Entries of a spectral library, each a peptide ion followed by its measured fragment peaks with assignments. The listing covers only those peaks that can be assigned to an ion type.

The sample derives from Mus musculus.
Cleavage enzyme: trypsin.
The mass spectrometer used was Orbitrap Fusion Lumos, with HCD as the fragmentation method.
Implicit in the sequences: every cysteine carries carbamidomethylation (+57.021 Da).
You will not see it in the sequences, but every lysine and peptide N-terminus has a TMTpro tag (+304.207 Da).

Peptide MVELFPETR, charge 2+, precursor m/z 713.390
1) 120.081: 54 [Imm-F]
2) 175.119: 59 [y1+]
3) 259.140: 16 [y2-NH3+]
4) 276.167: 100 [y2+]
5) 305.215: 41 [intact tag]
6) 436.255: 27 [b1+]
7) 485.236: 35 [y4-NH3+]
8) 502.262: 27 [y4+]
9) 535.322: 19 [b2+]
10) 664.367: 56 [b3+]
11) 762.414: 38 [y6+]
12) 777.452: 70 [b4+]
13) 891.460: 16 [y7+]
14) 896.520: 17 [a5+]
15) 924.523: 39 [b5+]
16) 990.527: 28 [y8+]
Match confidence: 99%

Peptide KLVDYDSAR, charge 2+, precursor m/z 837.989
1) 158.092: 6 [y1-NH3+]
2) 175.119: 28 [y1+]
3) 246.157: 5 [y2+]
4) 305.215: 7 [intact tag]
5) 316.161: 5 [y3-NH3+]
6) 333.188: 97 [y3+]
7) 448.216: 4 [y4+]
8) 532.852: 8 [b4++]
9) 611.279: 100 [y5+]
10) 671.897: 8 [b6++]
11) 709.519: 5 [a1+]
12) 715.414: 4 [b7++]
13) 726.306: 7 [y6+]
14) 737.517: 13 [b1+]
15) 750.929: 6 [b8++]
16) 825.374: 4 [y7+]
17) 828.985: 8 [precursor-H2O++]
18) 829.475: 15 [precursor-NH3++]
19) 850.603: 6 [b2+]
20) 938.458: 12 [y8+]
21) 949.670: 5 [b3+]
22) 1064.695: 30 [b4+]
23) 1342.792: 20 [b6+]
Match confidence: 99%